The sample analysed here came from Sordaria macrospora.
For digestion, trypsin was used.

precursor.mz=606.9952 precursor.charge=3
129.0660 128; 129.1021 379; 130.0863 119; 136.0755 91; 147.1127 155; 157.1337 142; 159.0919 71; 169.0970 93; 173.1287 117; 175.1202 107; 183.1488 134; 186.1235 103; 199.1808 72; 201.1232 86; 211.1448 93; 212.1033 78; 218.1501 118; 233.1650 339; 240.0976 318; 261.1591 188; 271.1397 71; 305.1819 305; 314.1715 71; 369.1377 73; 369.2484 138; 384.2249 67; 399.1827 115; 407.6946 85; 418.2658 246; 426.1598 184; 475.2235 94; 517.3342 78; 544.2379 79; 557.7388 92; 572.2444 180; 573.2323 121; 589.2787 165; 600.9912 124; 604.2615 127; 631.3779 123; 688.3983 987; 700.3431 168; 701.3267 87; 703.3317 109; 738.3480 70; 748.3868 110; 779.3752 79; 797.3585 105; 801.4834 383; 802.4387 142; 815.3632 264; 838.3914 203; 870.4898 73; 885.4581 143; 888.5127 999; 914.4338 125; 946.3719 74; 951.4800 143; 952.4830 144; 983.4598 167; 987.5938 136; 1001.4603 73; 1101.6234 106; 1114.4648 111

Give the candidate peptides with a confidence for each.
QQEGFKNVSLGNVLSAK
Certainty: high, 99%

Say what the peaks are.
m/z 147.1127: y1
m/z 218.1501: y2
m/z 305.1819: y3
m/z 418.2658: y4
m/z 517.3342: y5
m/z 631.3779: y6
m/z 688.3983: y7
m/z 801.4834: y8
m/z 888.5127: y9
m/z 1101.6234: y11
m/z 129.1021: y1-H2O
m/z 130.0863: y1-NH3
m/z 201.1232: y2-NH3
m/z 240.0976: b2-NH3
m/z 369.1377: b3-NH3
m/z 426.1598: b4-NH3
m/z 572.2444: b5-H2O
m/z 573.2323: b5-NH3
m/z 700.3431: b6-H2O
m/z 701.3267: b6-NH3
m/z 815.3632: b7-NH3
m/z 407.6946: b7-H2O^2
m/z 914.4338: b8-NH3
m/z 1001.4603: b9-NH3
m/z 600.9912: precursor-H2O^3
m/z 271.1397: internal GNV
m/z 384.2249: internal LGNV

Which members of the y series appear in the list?
y1, y2, y3, y4, y5, y6, y7, y8, y9 and y11.

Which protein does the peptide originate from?
Dipeptidyl peptidase 3 (SMACR_04358, A0A8S9A2N1), residues 463 to 479.

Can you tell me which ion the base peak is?
For m/z 888.5127, the assignment is y9: the last 9 residues (SLGNVLSAK), charge 1+.

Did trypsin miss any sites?
The sequence shows 1: after K6.